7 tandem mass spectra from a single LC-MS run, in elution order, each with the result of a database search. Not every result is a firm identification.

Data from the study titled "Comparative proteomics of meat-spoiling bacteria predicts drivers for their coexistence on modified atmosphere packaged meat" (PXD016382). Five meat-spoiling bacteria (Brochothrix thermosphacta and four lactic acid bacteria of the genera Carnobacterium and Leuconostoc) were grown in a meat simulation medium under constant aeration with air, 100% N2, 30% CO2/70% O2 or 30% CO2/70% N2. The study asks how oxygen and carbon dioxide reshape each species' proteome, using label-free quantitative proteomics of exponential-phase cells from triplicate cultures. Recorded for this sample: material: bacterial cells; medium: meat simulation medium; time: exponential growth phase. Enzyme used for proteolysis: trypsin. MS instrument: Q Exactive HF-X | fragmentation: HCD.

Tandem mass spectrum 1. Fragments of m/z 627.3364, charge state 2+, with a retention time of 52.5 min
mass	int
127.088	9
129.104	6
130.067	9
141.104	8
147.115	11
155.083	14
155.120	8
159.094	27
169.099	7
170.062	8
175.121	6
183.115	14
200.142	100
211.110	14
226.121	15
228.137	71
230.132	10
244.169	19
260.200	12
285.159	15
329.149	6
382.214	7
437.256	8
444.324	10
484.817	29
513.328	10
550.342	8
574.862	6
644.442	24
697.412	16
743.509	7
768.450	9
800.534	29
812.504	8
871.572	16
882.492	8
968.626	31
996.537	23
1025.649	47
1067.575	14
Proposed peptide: WANNAFLYVR
Match confidence: 99%
Other possibilities: none found
Measured neutral mass: 1252.658 Da
Matched peaks: imm. W 159.094; y8 996.537; y5 697.412; y9 1067.575; a2 230.132; y6 768.450; y7 882.492; y4 550.342; y3 437.256; y1 175.121

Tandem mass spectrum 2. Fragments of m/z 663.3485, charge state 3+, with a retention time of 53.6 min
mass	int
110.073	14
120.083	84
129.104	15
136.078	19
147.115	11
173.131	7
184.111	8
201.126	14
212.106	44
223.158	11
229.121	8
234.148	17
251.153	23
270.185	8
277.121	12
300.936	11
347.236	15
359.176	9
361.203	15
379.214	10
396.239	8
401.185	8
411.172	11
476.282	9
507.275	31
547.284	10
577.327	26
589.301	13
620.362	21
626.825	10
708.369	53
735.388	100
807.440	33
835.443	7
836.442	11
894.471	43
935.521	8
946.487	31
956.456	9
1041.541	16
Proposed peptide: HLQQLDPNFSVMTELSK isolated at M+1
Match confidence: 99%
Other possibilities: none found
Measured neutral mass: 1987.024 Da (M+1 peak)
Matched peaks: b6 735.388; imm. F 120.083; y6 708.369; internal-PN 212.106; y8 894.471; y7 807.440; b8 946.487; b4 507.275; y5 577.327; b2 251.153; b5 620.362; y2 234.148; y9 1041.541; y1-H2O 129.104; y3 347.236; b3-H2O 361.203; imm. H 110.073; internal-LS 201.126; y1 147.115; a2 223.158; y11++ 626.825; b9++ 547.284; b3 379.214; internal-PNF 359.176; y4 476.282; internal-PN-CO 184.111; internal-LD 229.121; internal-LS-CO 173.131

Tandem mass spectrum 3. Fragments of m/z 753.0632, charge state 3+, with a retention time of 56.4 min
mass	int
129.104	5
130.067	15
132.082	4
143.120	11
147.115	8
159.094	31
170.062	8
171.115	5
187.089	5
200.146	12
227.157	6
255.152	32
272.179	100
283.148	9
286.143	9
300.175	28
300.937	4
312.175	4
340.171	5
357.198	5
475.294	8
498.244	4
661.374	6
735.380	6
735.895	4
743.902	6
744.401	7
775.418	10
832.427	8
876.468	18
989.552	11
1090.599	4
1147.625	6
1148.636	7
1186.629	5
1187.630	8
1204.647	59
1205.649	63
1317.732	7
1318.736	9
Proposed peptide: unknown
Measured neutral mass: 2256.168 Da

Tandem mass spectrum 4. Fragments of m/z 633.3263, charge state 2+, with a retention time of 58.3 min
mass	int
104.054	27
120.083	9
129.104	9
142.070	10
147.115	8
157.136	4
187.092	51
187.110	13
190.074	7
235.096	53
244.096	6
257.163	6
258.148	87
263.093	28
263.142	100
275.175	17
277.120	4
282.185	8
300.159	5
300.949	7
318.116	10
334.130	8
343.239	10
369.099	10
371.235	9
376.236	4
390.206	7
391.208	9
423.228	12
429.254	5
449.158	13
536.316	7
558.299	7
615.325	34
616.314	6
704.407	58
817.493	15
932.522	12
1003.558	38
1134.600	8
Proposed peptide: MMADIPALFEK
Match confidence: 99%
Other possibilities: none found
Measured neutral mass: 1264.638 Da
Cleavage: one end was not made by the enzyme
Matched peaks: y2-H2O 258.148; y6 704.407; a2 235.096; y9 1003.558; b2 263.093; imm. M 104.054; y7 817.493; b4 449.158; y8 932.522; y3 423.228; internal-MAD 318.116; imm. F 120.083; y1-H2O 129.104; y10 1134.600; y1 147.115; internal-IPA 282.185; b3 334.130; internal-PALFE 558.299; y4 536.316; internal-LFE 390.206; internal-ADI 300.159; internal-PALF 429.254; internal-FE 277.120

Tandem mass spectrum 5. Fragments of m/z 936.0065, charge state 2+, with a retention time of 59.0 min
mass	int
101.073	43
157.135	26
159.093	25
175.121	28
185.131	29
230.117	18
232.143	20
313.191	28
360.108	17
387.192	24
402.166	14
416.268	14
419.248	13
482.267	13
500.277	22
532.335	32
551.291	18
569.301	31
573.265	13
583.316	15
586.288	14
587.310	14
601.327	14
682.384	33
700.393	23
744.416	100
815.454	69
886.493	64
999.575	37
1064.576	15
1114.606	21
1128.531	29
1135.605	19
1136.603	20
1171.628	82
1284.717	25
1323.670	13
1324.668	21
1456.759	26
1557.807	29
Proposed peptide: ALQTGDLGDLAAPDLMIR isolated at M+1
Match confidence: 99%
Other possibilities: none found
Measured neutral mass: 1869.998 Da (M+1 peak)
Matched peaks: y6 744.416; y11 1171.628; y7 815.454; y8 886.493; imm. Q 101.073; y9 999.575; y4 532.335; y15 1557.807; b2 185.131; y1 175.121; b3 313.191; a2 157.135; y14 1456.759; y12 1284.717; internal-TGDL 387.192; y10 1114.606; internal-QT 230.117; internal-QTGD 402.166; b6 586.288; y3 419.248

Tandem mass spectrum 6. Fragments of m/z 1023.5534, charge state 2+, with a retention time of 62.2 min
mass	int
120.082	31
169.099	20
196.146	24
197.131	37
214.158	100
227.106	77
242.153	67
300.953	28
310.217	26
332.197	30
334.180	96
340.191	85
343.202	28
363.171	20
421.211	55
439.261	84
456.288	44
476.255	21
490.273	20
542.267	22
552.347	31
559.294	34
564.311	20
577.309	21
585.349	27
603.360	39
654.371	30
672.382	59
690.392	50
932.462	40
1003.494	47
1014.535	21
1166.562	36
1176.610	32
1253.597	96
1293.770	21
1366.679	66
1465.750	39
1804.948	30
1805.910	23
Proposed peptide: QIPEIVISYAWDDAIGQK
Match confidence: 90%
Other possibilities: none found
Measured neutral mass: 2045.092 Da
Cleavage: one end was not made by the enzyme
Matched peaks: a2 214.158; y11 1253.597; internal-IPE 340.191; internal-PEIV 439.261; b2 242.153; y12 1366.679; y9 1003.494; y8 932.462; y13 1465.750; y10 1166.562; internal-PEIVI 552.347; y16 1804.948; y3 332.197; precursor-H2O++ 1014.535; b5-NH3 564.311

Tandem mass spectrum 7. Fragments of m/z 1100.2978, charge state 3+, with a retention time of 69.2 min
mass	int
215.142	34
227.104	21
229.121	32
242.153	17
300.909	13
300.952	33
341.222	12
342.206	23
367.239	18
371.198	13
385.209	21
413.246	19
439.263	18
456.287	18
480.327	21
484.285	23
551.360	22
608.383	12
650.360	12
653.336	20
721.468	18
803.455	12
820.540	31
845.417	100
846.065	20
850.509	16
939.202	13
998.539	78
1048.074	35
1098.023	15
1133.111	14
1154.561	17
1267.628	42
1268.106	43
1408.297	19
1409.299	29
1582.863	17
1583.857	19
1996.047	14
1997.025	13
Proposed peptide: VELAAPLGVLAGIVPTTNPTSTTIFK(cam)SMLTAK
Match confidence: 35%
Other possibilities: none found
Measured neutral mass: 3297.872 Da
Matched peaks: y18++ 998.539; y19++ 1048.074; b2 229.121; b3 342.206; b5 484.285; internal-PLGVLA 551.360; internal-ELAA 385.209; b4 413.246; y14 isotope 1583.857; y27++ 1408.297; internal-PLGV 367.239; a5 456.287; internal-LAG 242.153; y14 1582.863; b9 850.509; y21++ 1133.111; y18 1996.047; internal-GVLA 341.222; y6 650.360